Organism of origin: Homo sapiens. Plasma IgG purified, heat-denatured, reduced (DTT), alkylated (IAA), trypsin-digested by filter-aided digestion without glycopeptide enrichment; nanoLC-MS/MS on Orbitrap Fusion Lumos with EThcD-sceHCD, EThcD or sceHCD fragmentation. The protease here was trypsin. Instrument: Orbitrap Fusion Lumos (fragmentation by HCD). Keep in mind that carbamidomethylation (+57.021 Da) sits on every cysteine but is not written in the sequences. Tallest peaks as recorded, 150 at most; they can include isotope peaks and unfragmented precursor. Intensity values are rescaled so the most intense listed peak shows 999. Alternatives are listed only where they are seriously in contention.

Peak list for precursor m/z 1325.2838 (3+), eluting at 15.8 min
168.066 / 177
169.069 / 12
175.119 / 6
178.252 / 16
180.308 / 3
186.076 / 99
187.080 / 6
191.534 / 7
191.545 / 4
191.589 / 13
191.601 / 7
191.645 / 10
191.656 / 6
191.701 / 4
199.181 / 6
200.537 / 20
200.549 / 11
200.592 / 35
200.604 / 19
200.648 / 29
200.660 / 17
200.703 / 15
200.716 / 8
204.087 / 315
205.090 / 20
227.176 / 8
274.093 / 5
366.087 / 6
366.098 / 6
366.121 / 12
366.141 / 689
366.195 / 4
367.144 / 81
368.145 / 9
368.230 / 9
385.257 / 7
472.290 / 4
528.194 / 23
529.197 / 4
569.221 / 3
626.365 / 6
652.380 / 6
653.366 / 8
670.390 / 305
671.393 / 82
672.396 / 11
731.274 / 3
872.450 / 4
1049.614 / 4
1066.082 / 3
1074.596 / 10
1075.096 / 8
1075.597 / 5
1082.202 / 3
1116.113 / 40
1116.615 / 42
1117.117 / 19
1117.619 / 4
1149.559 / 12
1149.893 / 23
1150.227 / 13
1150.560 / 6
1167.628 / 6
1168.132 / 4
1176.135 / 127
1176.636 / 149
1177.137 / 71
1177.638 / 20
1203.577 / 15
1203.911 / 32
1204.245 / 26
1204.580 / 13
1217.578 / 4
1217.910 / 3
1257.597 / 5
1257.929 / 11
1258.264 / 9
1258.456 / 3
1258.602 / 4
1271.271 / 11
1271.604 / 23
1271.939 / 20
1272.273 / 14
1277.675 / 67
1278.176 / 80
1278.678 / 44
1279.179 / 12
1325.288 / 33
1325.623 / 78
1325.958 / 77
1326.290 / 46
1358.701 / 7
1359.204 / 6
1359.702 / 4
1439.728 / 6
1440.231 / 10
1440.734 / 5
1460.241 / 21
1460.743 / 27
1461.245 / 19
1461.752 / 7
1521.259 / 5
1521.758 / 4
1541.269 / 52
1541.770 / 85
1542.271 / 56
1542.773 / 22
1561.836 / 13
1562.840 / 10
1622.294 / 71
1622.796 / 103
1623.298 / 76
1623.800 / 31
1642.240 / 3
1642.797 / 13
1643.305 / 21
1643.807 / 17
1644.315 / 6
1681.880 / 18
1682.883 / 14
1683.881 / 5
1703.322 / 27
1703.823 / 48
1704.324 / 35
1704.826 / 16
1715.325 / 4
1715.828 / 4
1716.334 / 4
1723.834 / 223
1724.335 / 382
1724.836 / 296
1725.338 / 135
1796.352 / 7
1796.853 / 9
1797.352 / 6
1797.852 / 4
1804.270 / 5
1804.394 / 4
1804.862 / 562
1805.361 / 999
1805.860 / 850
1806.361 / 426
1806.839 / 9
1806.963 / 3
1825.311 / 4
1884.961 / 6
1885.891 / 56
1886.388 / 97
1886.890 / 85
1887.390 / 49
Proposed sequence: no peptide assigned
Neutral mass: 3972.830 Da